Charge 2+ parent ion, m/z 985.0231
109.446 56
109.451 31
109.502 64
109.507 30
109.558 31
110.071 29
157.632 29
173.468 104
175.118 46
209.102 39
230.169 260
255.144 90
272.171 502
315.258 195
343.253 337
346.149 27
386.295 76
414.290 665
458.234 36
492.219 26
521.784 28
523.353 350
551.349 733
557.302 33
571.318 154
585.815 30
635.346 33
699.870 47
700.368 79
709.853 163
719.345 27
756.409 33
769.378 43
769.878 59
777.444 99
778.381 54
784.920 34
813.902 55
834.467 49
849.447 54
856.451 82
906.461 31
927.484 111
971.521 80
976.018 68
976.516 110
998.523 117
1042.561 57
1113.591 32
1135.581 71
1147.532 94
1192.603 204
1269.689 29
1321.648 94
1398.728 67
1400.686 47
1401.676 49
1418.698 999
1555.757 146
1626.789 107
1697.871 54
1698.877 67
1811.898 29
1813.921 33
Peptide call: (+229.16)-IAHPEGHAAGVELGEPR
Confidence: confident, 99%
Next best: none in contention
Chemical formula: C83[13C]4H138N25[15N]O26
Monoisotopic mass: 1968.0380 Da
Mass error: -3.2 ppm
Intensity explained: 92%
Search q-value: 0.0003
Protein match: Putative woronin body protein (CTHT_0014000, G0S1L2)
Neutral mass: 1968.032 Da
Order not shown by the fragments: none
Annotated peaks:
109.446 56 ?
109.451 31 ?
109.502 64 ?
109.507 30 ?
109.558 31 ?
110.071 29 imm H
157.632 29 ?
173.468 104 ?
175.118 46 y1
209.102 39 int(AH)
230.169 260 whole tag
255.144 90 y2-NH3
272.171 502 y2
315.258 195 a1
343.253 337 b1
346.149 27 ?
386.295 76 a2
414.290 665 b2
458.234 36 y4
492.219 26 int(PEGHA)
521.784 28 b8 2+
523.353 350 a3
551.349 733 b3
557.302 33 b9 2+
571.318 154 y5
585.815 30 b10 2+
635.346 33 b11 2+
699.870 47 b12 2+
700.368 79 b12 2+ iso1
709.853 163 y14 2+
719.345 27 ?
756.409 33 b13 2+
769.378 43 y15-H2O 2+
769.878 59 y15-H2O 2+ iso1
777.444 99 b5
778.381 54 y15 2+
784.920 34 b14 2+
813.902 55 y16 2+
834.467 49 b6
849.447 54 b15 2+
856.451 82 y8
906.461 31 ?
927.484 111 y9
971.521 80 b7
976.018 68 p-H2O 2+
976.516 110 p-NH3 2+
998.523 117 y10
1042.561 57 b8
1113.591 32 b9
1135.581 71 y11
1147.532 94 ?
1192.603 204 y12
1269.689 29 b11
1321.648 94 y13
1398.728 67 b12
1400.686 47 y14-H2O
1401.676 49 y14-NH3
1418.698 999 y14
1555.757 146 y15
1626.789 107 y16
1697.871 54 b15
1698.877 67 b15 iso1
1811.898 29 ?
1813.921 33 ?

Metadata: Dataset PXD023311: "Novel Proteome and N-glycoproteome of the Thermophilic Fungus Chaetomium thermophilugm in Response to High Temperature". Species sampled: Thermochaetoides thermophila. The protease used was trypsin. Data were collected with HCD fragmentation on Q Exactive Plus.